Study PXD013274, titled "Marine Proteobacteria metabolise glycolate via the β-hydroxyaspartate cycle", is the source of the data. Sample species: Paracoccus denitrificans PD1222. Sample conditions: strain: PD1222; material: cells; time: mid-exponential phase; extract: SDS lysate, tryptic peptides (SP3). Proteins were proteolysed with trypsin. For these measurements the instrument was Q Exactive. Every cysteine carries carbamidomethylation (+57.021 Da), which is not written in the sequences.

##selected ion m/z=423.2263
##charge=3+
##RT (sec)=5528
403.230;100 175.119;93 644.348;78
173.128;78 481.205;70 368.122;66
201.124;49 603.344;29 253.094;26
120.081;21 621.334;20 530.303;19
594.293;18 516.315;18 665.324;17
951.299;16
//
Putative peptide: DHDLLASILDR (prob. 99%)
Molecular formula: C54H90N16O19 | Error: +0.2 ppm | Backbone bonds with an ion: 8 of 10 | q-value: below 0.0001 | Protein's organism: Paracoccus denitrificans | Observed mass: 1266.657 Da
Assignments:
173.128: SI-CO internal
175.119: y1
201.124: SI internal
253.094: b2
368.122: b3
403.230: y3
481.205: b4
516.315: y4
594.293: b5
603.344: y5
665.324: b6